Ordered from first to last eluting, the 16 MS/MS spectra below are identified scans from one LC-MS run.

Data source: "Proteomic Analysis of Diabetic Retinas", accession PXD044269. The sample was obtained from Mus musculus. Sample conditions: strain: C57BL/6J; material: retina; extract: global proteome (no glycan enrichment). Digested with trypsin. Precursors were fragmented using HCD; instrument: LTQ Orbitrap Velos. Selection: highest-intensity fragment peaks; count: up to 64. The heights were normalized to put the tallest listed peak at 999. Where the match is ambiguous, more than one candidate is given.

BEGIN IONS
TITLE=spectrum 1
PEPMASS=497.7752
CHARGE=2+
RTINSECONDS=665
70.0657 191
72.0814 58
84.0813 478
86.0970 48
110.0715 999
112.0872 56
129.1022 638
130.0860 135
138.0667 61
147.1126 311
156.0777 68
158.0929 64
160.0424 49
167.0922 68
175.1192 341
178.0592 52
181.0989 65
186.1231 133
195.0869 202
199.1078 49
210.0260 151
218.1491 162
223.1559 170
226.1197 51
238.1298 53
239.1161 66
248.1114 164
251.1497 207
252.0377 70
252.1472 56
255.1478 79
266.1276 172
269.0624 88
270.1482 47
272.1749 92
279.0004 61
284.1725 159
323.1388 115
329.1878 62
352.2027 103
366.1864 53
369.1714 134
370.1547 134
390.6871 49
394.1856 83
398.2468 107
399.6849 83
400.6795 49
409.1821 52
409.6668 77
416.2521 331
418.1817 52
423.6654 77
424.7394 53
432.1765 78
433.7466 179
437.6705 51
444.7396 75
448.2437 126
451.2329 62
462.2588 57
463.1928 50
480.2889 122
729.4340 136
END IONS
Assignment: AGHGAGKPTAK
Chance of being right: 0.99
Other candidates: -
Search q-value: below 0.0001; Protein: Prolyl endopeptidase (Prep, Q9QUR6)
Annotation: y1 = 147.1126, y2 = 218.1491, y4 = 416.2521, y8 = 729.4340, y9(2+) = 433.7466, y10(2+) = 462.2588, b3 = 266.1276, b5 = 394.1856, y1-H2O = 129.1022, y1-NH3 = 130.0860, y4-H2O = 398.2468, y9-H2O(2+) = 424.7394, b3-H2O = 248.1114, a3 = 238.1298, int(PTA) = 270.1482, Imm-P = 70.0657, Imm-K-NH3 = 84.0813, Imm-H = 110.0715

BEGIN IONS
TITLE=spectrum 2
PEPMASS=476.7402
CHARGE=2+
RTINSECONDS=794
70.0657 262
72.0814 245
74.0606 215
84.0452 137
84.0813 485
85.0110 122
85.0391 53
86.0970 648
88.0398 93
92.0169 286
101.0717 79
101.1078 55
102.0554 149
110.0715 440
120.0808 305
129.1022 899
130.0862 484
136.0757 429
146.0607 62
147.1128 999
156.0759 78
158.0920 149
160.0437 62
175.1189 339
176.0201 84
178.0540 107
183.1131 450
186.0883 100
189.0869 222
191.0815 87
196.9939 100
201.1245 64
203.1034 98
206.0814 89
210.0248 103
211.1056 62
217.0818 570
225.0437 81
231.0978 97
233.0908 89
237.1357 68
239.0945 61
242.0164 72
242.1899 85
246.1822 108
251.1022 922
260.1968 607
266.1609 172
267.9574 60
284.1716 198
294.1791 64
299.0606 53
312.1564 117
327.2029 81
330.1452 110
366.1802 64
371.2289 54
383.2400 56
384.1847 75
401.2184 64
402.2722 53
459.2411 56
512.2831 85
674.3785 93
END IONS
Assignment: [-17.0265]-QVTEEVHK
Chance of being right: 0.99
Other candidates: -
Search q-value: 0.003; Protein: Nucleoprotein TPR (Tpr, F6ZDS4)
Annotation: y1 = 147.1128, y2 = 284.1716, y3 = 383.2400, y4 = 512.2831, b2 = 211.1056, b3 = 312.1564, y1-H2O = 129.1022, y1-NH3 = 130.0862, y2-H2O = 266.1609, a1 = 84.0452, a2 = 183.1131, int(EVH) = 366.1802, Imm-V = 72.0814, Imm-T = 74.0606, Imm-K-NH3 = 84.0813, Imm-Q = 101.0717, Imm-K = 101.1078, Imm-E = 102.0554, Imm-H = 110.0715

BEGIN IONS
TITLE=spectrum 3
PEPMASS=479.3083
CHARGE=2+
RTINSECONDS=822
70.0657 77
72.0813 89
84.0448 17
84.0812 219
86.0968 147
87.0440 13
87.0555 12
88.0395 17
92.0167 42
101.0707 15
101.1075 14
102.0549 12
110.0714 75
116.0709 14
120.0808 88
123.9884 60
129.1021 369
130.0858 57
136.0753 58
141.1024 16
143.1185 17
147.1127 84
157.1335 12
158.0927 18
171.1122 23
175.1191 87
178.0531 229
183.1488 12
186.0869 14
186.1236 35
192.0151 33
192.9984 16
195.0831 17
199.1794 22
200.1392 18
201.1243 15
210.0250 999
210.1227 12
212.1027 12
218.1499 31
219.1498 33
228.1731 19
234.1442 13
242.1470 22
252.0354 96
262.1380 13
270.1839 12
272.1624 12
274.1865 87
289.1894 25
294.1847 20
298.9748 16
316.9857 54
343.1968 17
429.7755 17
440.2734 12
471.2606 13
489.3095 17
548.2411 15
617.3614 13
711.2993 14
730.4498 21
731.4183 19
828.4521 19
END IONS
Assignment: VKIQTVAAK
Chance of being right: 0.90
Other candidates: -
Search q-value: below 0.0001
Annotation: y1 = 147.1127, y2 = 218.1499, y3 = 289.1894, y5 = 489.3095, y6 = 617.3614, y7 = 730.4498, y8(2+) = 429.7755, b2 = 228.1731, y1-H2O = 129.1021, y1-NH3 = 130.0858, y2-H2O = 200.1392, y2-NH3 = 201.1243, y3-NH3 = 272.1624, Imm-V = 72.0813, Imm-Q-NH3 = 84.0448, Imm-K-NH3 = 84.0812, Imm-L/I = 86.0968, Imm-Q = 101.0707, Imm-K = 101.1075

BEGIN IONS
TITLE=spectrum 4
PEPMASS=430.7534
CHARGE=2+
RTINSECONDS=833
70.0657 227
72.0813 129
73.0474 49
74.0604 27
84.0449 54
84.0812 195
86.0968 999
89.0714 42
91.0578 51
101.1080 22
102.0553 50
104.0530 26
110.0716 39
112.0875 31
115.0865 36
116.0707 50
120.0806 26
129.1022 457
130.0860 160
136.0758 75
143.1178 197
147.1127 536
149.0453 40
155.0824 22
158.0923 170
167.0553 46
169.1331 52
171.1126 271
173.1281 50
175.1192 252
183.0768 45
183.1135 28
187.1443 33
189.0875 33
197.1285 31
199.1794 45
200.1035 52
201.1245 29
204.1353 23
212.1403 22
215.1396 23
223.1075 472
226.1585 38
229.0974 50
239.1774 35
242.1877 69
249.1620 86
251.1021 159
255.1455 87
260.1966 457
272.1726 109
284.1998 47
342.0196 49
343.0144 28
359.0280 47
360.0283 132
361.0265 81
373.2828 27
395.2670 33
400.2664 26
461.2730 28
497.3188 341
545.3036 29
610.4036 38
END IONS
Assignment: SYIPKPR
Chance of being right: 0.95
Other candidates: -
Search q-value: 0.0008; Protein: Sodium/potassium/calcium exchanger 1 (Slc24a1, Q91WD8)
Annotation: y1 = 175.1192, y2 = 272.1726, y3 = 400.2664, y4 = 497.3188, y4(2+) = 249.1620, y5 = 610.4036, b2 = 251.1021, y1-NH3 = 158.0923, y2-NH3 = 255.1455, a2 = 223.1075, Imm-P = 70.0657, Imm-K-NH3 = 84.0812, Imm-L/I = 86.0968, Imm-K = 101.1080, Imm-R-NH3 = 112.0875, Imm-Y = 136.0758

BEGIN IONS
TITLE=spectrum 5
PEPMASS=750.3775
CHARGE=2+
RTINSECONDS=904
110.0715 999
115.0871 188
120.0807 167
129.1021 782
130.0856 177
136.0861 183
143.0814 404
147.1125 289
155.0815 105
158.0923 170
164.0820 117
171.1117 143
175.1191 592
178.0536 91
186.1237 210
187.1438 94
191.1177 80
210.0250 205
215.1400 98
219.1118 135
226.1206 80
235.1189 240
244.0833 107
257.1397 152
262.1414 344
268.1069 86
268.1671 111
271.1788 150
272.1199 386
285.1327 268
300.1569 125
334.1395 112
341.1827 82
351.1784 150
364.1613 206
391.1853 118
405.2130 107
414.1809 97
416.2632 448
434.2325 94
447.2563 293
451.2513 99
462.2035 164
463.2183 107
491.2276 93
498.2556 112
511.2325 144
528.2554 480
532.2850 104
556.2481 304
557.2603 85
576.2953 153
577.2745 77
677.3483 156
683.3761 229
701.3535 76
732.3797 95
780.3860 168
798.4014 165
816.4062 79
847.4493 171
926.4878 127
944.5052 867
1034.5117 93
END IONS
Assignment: AAEFHPGLTEGKDK
Chance of being right: 0.99
Other candidates: -
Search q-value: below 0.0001
Annotation: y1 = 147.1125, y2 = 262.1414, y4 = 447.2563, y5 = 576.2953, y6 = 677.3483, y8 = 847.4493, y9 = 944.5052, b2 = 143.0814, b3 = 272.1199, b5 = 556.2481, y1-H2O = 129.1021, y1-NH3 = 130.0856, y9-H2O = 926.4878, y10-H2O(2+) = 532.2850, a2 = 115.0871, a5 = 528.2554, int(PGL) = 268.1671, int(PGLTE) = 498.2556, int(EFHP) = 511.2325, Imm-H = 110.0715, Imm-F = 120.0807

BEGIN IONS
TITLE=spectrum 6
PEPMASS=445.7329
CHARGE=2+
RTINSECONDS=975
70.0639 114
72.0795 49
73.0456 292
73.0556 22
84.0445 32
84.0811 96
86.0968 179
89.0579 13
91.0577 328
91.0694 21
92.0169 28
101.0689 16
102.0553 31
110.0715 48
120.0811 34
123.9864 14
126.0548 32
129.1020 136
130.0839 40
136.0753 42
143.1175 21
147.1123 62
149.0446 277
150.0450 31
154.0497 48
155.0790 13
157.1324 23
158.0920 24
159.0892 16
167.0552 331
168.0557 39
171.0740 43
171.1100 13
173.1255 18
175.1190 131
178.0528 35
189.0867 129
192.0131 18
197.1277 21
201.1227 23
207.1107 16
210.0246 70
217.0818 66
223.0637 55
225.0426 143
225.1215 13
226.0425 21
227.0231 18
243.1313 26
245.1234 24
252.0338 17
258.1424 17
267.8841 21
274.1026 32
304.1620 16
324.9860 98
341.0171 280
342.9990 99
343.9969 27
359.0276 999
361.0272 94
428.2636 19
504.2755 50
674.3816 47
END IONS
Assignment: SEGLSLER
Chance of being right: 0.90
Other candidates: -
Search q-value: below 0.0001; Protein: Hepatoma-derived growth factor-related protein 2 (Hdgfl2, Q3UMU9)
Annotation: y1 = 175.1190, y2 = 304.1620, y4 = 504.2755, y6 = 674.3816, b2 = 217.0818, b3 = 274.1026, y1-NH3 = 158.0920, a2 = 189.0867, Imm-E-H2O = 84.0445, Imm-L/I = 86.0968, Imm-E = 102.0553

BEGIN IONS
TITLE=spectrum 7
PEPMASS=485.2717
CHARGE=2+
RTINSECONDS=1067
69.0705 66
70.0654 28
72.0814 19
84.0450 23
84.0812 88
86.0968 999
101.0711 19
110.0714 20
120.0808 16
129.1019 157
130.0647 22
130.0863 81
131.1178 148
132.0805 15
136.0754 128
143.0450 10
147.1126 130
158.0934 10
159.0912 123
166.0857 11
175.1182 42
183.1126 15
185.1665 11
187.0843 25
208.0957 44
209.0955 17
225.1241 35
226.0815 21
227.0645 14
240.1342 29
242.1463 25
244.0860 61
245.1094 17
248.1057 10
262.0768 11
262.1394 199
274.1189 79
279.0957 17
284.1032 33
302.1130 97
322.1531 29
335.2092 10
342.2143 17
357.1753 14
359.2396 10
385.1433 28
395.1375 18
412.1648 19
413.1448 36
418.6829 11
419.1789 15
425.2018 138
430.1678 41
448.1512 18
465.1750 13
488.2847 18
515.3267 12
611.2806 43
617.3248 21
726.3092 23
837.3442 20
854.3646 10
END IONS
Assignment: [-17.0265]-QKIEELAR
Chance of being right: 0.98
Other candidates: -
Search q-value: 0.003
Annotation: y1 = 175.1182, y3 = 359.2396, y4 = 488.2847, y5 = 617.3248, b2 = 240.1342, y1-NH3 = 158.0934, y3-NH3 = 342.2143, b3-H2O = 335.2092, a1 = 84.0450, Imm-K-NH3 = 84.0812, Imm-L/I = 86.0968, Imm-Q = 101.0711
Likely interfering peptide: IQDWYDK/2 at m/z 484.23, with y1 = 147.1126, y2 = 262.1394, b3 = 357.1753, y3 = 425.2018, y4 = 611.2806, y5 = 726.3092, y6 = 854.3646

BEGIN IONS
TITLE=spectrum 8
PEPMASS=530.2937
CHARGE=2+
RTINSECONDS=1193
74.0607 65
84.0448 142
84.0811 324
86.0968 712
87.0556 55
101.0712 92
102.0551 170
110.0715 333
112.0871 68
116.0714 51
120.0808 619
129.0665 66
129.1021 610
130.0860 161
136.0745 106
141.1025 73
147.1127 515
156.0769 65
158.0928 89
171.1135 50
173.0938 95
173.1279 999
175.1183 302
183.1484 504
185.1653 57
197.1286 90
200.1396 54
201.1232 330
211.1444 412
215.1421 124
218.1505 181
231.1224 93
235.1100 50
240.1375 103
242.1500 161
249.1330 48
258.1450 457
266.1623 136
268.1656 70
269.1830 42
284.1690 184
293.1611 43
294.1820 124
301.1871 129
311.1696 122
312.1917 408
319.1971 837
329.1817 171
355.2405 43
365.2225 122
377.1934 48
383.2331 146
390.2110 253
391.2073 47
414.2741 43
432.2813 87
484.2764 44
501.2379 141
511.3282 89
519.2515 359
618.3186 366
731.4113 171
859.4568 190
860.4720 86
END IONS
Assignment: SLGALVEGTGR
Chance of being right: 0.99
Other candidates: -
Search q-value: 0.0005; Protein: Retinol-binding protein 3 (Rbp3, P49194)
Annotation: y1 = 175.1183, y4 = 390.2110, y5 = 519.2515, y6 = 618.3186, y7 = 731.4113, y9 = 859.4568, b2 = 201.1232, b3 = 258.1450, b4 = 329.1817, y1-NH3 = 158.0928, y5-H2O = 501.2379, b3-H2O = 240.1375, b4-H2O = 311.1696, a2 = 173.1279, a4 = 301.1871, int(LGA) = 242.1500, Imm-T = 74.0607, Imm-E-H2O = 84.0448, Imm-L/I = 86.0968, Imm-E = 102.0551, Imm-R-NH3 = 112.0871

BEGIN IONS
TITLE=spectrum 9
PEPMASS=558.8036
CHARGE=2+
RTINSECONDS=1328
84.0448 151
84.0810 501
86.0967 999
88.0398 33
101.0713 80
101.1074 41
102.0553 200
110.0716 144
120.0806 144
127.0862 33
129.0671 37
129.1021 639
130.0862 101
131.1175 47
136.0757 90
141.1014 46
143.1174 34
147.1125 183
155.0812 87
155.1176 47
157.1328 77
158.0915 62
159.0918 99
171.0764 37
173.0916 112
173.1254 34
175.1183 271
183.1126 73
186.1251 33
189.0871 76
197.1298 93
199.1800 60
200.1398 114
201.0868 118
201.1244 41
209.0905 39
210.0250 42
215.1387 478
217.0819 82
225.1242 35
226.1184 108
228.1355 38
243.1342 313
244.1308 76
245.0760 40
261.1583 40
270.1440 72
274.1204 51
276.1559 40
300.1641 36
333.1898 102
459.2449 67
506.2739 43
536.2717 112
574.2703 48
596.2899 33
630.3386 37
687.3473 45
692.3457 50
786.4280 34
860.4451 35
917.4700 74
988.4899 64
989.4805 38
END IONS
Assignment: KAGPAWMVTR
Chance of being right: 0.90
Other candidates: -
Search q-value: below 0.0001; Protein: Microtubule-associated protein 6 (Map6, Q7TSJ2)
Annotation: y1 = 175.1183, y4 = 506.2739, y5 = 692.3457, y7 = 860.4451, y8 = 917.4700, y8(2+) = 459.2449, y9 = 988.4899, b2 = 200.1398, y1-NH3 = 158.0915, b2-NH3 = 183.1126, a1 = 101.1074, Imm-K-NH3 = 84.0810, Imm-W = 159.0918

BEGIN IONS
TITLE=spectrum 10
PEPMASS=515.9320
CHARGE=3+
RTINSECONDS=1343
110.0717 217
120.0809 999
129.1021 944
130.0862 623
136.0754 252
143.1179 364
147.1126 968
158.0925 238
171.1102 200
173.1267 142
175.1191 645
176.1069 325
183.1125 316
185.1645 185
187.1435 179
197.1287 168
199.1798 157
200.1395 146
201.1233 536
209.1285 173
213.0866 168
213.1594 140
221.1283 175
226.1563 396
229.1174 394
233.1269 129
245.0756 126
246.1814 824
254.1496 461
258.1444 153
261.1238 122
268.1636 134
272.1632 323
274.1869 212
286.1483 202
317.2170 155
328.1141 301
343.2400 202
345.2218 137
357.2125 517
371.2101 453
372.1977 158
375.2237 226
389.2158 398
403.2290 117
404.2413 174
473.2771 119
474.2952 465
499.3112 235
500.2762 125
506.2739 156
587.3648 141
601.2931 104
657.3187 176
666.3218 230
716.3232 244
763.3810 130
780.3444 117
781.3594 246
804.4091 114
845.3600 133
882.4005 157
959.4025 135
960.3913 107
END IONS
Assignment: KPYPDDENLVEVK
Chance of being right: 0.99
Other candidates: -
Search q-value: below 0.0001; Protein: Puromycin-sensitive aminopeptidase (Npepps, Q11011)
Annotation: y1 = 147.1126, y2 = 246.1814, y3 = 375.2237, y4 = 474.2952, y5 = 587.3648, b2 = 226.1563, b3 = 389.2158, b5 = 601.2931, b6 = 716.3232, b7 = 845.3600, b8 = 959.4025, y1-H2O = 129.1021, y1-NH3 = 130.0862, y3-H2O = 357.2125, b2-NH3 = 209.1285, b3-H2O = 371.2101, b3-NH3 = 372.1977, int(PDD) = 328.1141, Imm-Y = 136.0754

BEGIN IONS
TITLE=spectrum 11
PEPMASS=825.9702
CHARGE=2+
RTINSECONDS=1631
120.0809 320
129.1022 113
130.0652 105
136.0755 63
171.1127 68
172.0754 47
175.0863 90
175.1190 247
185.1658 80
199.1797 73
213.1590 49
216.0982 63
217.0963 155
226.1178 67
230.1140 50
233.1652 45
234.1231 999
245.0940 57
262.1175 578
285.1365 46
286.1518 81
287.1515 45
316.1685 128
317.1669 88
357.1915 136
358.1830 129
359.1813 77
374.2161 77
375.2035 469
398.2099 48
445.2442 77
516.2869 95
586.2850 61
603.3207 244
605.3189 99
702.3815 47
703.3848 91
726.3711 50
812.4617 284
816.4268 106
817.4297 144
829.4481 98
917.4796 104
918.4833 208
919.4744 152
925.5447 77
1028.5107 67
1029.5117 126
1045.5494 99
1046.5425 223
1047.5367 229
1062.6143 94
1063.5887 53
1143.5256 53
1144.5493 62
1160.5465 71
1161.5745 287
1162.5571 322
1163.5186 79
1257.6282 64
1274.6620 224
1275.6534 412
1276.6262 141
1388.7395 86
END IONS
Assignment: VVDKFHIPQEALVR
Chance of being right: 0.90
Other candidates: -
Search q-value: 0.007; Protein: Rod cGMP-specific 3',5'-cyclic phosphodiesterase subunit alpha (Pde6a, P27664)
Annotation: y1 = 175.1190, y7 = 812.4617, y8 = 925.5447, y9 = 1062.6143, Imm-F = 120.0809

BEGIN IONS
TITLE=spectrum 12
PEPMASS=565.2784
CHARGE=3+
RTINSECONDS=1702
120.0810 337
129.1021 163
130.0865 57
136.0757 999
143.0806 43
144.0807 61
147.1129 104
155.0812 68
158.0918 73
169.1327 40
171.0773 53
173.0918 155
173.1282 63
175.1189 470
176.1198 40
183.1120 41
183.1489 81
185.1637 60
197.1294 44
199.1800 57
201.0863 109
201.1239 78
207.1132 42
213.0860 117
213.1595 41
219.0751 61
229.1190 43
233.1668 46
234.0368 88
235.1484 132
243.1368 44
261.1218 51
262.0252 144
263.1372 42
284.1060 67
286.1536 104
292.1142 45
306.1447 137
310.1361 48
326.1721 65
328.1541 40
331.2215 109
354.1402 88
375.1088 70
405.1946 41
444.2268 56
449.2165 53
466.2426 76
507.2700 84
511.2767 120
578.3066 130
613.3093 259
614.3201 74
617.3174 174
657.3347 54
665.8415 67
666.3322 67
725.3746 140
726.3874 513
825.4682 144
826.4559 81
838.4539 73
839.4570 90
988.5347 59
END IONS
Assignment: AEYPPDLFSVEDRR
Chance of being right: 0.90
Other candidates: -
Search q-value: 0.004; Protein: Sodium/potassium/calcium exchanger 1 (Slc24a1, Q91WD8)
Annotation: y1 = 175.1189, y2 = 331.2215, y8(2+) = 511.2767, y10(2+) = 617.3174, y11(2+) = 665.8415, b2 = 201.0863, y1-NH3 = 158.0918, y5-NH3 = 657.3347, a2 = 173.0918, int(PDL) = 326.1721, Imm-F = 120.0810, Imm-Y = 136.0757, y1 13C = 176.1198
Likely interfering peptide: AAYVLFYQR/2 at m/z 565.80, with b2 = 143.0806, b3 = 306.1447, y3 = 466.2426, y4 = 613.3093, y6 = 825.4682

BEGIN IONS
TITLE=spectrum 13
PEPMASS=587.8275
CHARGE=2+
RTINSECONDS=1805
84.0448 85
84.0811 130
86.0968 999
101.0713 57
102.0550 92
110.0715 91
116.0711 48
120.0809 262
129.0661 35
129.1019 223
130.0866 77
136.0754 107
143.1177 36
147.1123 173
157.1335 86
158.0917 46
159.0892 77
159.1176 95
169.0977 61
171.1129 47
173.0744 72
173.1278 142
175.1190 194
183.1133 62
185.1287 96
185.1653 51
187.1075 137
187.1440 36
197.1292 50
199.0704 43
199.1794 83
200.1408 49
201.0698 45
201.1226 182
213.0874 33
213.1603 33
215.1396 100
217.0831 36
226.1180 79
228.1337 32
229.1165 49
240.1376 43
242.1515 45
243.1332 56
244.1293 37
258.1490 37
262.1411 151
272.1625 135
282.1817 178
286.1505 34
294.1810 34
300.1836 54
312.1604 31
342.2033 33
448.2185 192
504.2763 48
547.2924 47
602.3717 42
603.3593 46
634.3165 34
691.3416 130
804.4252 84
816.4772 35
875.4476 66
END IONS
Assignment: VSLALGSVWDK
Chance of being right: 0.99
Other candidates: -
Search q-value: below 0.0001; Protein: Glucosidase II alpha-subunit (Q9R1N7)
Annotation: y1 = 147.1123, y2 = 262.1411, y3 = 448.2185, y4 = 547.2924, y5 = 634.3165, y6 = 691.3416, y7 = 804.4252, y8 = 875.4476, b2 = 187.1075, y1-H2O = 129.1019, y1-NH3 = 130.0866, y2-H2O = 244.1293, b2-H2O = 169.0977, b3-H2O = 282.1817, int(LG-CO) = 143.1177, int(LA-CO) = 157.1335, int(LG) = 171.1129, int(SL-CO) = 173.1278, int(SL-H2O) = 183.1133, int(LA) = 185.1287, int(SL) = 201.1226, int(ALG) = 242.1515, int(SLA) = 272.1625, Imm-K-NH3 = 84.0811, Imm-L/I = 86.0968, Imm-W = 159.0892

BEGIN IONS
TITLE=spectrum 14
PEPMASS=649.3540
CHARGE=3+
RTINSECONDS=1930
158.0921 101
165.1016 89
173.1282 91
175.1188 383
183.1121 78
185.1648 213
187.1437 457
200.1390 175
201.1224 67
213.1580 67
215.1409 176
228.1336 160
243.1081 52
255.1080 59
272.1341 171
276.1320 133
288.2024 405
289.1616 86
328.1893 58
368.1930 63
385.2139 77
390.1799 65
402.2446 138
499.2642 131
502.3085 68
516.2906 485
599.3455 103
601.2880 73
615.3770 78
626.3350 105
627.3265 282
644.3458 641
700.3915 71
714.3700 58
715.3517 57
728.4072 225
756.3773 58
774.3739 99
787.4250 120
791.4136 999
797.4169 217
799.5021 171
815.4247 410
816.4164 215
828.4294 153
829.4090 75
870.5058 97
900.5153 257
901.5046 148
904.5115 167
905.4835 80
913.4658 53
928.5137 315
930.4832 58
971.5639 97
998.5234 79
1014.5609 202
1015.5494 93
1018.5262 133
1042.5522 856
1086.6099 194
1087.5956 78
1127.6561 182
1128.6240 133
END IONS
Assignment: TLLRDESLNIFQNLNR
Chance of being right: 0.99
Other candidates: -
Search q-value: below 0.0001; Protein: Rod cGMP-specific 3',5'-cyclic phosphodiesterase subunit alpha (Pde6a, P27664)
Annotation: y1 = 175.1188, y2 = 289.1616, y3 = 402.2446, y4 = 516.2906, y5 = 644.3458, y6 = 791.4136, y7 = 904.5115, y8 = 1018.5262, b2 = 215.1409, b5 = 599.3455, b6 = 728.4072, b7 = 815.4247, b8 = 928.5137, b9 = 1042.5522, y1-NH3 = 158.0921, y2-NH3 = 272.1341, y3-NH3 = 385.2139, y4-NH3 = 499.2642, y5-NH3 = 627.3265, y6-NH3 = 774.3739, b7-H2O = 797.4169, a2 = 187.1437, a7 = 787.4250, a8 = 900.5153, a9 = 1014.5609, int(SL-CO) = 173.1282, int(SL-H2O) = 183.1121, int(LN-CO) = 200.1390, int(SL) = 201.1224, int(LN) = 228.1336, int(QN) = 243.1081, int(FQ) = 276.1320, int(FQN) = 390.1799

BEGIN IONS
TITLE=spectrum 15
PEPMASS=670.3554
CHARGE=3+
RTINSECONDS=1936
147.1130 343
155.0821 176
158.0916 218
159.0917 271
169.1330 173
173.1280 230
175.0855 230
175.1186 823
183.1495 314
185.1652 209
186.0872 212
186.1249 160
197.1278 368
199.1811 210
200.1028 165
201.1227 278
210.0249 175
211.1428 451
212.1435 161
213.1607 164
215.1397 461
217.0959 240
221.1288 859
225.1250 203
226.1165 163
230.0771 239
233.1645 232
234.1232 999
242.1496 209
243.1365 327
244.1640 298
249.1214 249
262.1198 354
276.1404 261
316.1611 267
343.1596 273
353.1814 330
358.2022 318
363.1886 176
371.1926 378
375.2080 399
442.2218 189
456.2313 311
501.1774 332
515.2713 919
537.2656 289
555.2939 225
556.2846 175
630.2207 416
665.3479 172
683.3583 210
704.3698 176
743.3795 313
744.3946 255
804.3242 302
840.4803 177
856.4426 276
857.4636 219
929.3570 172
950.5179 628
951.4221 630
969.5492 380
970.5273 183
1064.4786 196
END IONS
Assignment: NFLVFQGAVESIAM[+15.9949]KNPK
Chance of being right: 0.90
Other candidates: -
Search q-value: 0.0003; Protein: Structural maintenance of chromosomes protein 1A (Smc1a, Q9CU62)
Annotation: y1 = 147.1130, y2 = 244.1640, y3 = 358.2022, y6 = 704.3698, b2 = 262.1198, b3 = 375.2080, a2 = 234.1232

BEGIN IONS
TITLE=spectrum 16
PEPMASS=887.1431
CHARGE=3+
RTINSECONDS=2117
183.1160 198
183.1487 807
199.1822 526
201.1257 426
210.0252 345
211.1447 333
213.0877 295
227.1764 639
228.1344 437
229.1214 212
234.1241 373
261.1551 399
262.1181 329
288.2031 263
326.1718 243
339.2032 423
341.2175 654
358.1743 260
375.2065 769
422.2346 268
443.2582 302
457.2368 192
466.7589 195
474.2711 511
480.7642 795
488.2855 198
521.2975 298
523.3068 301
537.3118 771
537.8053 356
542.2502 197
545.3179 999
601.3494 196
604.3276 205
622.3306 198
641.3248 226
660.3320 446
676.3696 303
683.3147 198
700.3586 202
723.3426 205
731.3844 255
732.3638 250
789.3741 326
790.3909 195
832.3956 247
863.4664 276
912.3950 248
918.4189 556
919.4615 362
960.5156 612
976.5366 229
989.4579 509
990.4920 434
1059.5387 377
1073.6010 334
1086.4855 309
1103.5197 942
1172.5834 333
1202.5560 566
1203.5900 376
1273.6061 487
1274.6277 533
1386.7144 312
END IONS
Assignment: VTPIQTVHVGQLLAVNAEEDAWLR
Chance of being right: 0.90
Other candidates: -
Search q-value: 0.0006; Protein: Tudor domain-containing protein 7 (Tdrd7, Q8K1H1)
Annotation: y2 = 288.2031, y4 = 545.3179, y6 = 789.3741, y7 = 918.4189, y8 = 989.4579, y9 = 1103.5197, y10 = 1202.5560, y11 = 1273.6061, y12 = 1386.7144, b2 = 201.1257, b9(2+) = 488.2855, y9-NH3 = 1086.4855, b2-H2O = 183.1160, int(PIQ) = 339.2032